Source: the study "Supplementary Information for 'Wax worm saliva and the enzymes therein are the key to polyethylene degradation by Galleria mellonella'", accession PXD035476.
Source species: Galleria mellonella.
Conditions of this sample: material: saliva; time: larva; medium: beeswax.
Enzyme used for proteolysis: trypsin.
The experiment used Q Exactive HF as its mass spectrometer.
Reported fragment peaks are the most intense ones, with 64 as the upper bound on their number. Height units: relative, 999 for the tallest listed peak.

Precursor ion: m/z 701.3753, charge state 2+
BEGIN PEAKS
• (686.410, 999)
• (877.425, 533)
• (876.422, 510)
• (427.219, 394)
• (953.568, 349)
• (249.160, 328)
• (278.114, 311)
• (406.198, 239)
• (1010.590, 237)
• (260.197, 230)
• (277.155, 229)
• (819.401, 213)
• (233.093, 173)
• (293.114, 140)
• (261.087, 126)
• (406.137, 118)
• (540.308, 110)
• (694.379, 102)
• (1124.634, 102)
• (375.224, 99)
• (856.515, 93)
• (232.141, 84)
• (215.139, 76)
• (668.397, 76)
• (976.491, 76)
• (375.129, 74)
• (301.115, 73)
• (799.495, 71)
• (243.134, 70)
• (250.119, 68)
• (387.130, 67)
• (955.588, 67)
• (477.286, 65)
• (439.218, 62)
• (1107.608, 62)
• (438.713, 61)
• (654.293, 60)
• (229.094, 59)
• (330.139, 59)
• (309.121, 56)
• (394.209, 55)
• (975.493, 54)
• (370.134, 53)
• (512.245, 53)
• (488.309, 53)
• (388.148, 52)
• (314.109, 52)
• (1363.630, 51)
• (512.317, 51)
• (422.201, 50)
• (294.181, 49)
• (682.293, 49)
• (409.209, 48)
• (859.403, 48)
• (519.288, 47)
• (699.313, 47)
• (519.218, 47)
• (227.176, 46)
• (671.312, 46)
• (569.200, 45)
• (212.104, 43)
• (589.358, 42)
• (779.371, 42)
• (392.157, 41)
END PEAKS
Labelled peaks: 212.10 = int GPG | 250.12 = a2 | 260.20 = y2 | 261.09 = b2-NH3 | 278.11 = b2 | 375.13 = b3-NH3 | 375.22 = y3 | 392.16 = b3 | 427.22 = int PTLD | 477.29 = y9 2+ | 488.31 = y4 | 589.36 = y5 | 668.40 = y6-H2O | 686.41 = y6 | 699.31 = b7-NH3 | 799.50 = y7 | 856.52 = y8 | 953.57 = y9 | 1010.59 = y10 | 1107.61 = y11-NH3 | 1124.63 = y11
Suggested sequence: YNNGPGLPTLDIK (prob. 99%)
Bond coverage: 10 of 12
Measured neutral mass: 1400.736 Da
Order not fixed by the main ion series: Y1-N2, I12-K13